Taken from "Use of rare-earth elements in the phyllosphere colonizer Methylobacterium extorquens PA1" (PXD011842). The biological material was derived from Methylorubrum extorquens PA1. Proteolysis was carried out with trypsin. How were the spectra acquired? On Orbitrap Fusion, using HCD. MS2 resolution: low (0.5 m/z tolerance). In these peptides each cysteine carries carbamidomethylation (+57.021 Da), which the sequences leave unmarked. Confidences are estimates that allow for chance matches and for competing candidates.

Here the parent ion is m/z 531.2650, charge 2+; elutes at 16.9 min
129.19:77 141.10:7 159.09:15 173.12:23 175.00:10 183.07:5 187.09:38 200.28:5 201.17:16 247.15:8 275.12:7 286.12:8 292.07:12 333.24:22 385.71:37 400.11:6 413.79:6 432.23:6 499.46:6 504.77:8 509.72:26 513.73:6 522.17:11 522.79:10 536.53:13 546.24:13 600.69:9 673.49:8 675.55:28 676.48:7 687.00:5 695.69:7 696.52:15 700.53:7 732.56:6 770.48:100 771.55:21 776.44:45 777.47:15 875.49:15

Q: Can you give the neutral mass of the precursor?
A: That works out to 1060.515 Da: (m/z − 1.00728) × 2.

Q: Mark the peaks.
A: {"175.00": "y_1", "333.24": "y_3", "432.23": "y_4", "546.24": "y_5", "675.55": "y_6", "776.44": "y_7", "875.49": "y_8", "187.09": "b_2", "286.12": "b_3", "159.09": "a_2", "522.17": "prec-H2O++", "676.48": "y_6 M+1", "777.47": "y_7 M+1"}

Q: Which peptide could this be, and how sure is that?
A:
1. GEVTENVGTR [99%]

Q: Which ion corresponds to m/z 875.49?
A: The peak at m/z 875.49 is assigned to y_8, which represents the last 8 residues (VTENVGTR), charge 1+.

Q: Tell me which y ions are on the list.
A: y1, y3, y4, y5, y6, y7 and y8.

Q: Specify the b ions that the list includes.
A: b2 and b3.

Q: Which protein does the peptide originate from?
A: methylmalonate-semialdehyde dehydrogenase (CoA acylating) (KEC54_07210, A0AAX3WID3), residues 122 to 131 (not unique: other genes encoding it, 2).